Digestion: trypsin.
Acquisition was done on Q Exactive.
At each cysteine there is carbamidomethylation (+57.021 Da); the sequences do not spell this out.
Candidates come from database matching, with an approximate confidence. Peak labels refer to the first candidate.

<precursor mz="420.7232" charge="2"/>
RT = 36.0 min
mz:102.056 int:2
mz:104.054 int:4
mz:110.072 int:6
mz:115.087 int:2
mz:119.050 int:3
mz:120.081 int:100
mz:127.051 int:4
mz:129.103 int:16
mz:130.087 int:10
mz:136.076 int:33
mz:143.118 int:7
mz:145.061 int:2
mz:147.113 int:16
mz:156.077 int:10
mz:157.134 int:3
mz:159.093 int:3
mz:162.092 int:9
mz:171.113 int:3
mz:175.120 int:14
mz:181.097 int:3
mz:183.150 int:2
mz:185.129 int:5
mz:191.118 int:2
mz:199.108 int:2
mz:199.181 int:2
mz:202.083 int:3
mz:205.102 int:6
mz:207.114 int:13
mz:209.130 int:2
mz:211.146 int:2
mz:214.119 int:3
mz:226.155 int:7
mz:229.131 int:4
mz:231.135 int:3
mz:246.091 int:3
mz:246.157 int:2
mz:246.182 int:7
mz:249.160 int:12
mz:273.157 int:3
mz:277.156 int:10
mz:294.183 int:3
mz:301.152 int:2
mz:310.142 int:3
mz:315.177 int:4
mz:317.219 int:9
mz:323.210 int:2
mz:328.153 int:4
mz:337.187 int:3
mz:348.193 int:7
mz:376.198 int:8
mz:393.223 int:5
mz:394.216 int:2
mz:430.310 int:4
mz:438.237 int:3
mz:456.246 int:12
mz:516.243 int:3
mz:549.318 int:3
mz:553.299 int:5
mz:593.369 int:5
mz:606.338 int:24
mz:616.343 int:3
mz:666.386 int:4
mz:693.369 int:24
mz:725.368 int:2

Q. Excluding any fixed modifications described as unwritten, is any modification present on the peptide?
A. No.

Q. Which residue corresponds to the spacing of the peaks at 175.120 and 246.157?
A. Delta = 71.037; match: alanine (A) (residue mass 71.037).

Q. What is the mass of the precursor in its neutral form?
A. With 1.00728 as the proton mass, (m/z − 1.00728) × 2 = 839.432 Da.

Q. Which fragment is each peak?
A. 120.081 = imm F, 606.338 = y6, 693.369 = y7, 175.120 = y1, 207.114 = a2, 376.198 = y3-NH3, 393.223 = y3, 229.131 = y2-NH3, 127.051 = internal-SG-H2O, 214.119 = internal-GGV, 549.318 = y5, 202.083 = internal-SGG, 145.061 = internal-SG, 246.157 = y2, 301.152 = internal-SGGV

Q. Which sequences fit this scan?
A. FSGGVFAR
ID confidence: 0.99
Close rivals: none
Probably mixed in: KPTEPLYIAVK (3+, m/z 420.25): 147.113 = y1, 226.155 = b2, 246.182 = y2, 317.219 = y3, 456.246 = b4, 553.299 = b5, 593.369 = y5, 666.386 = b6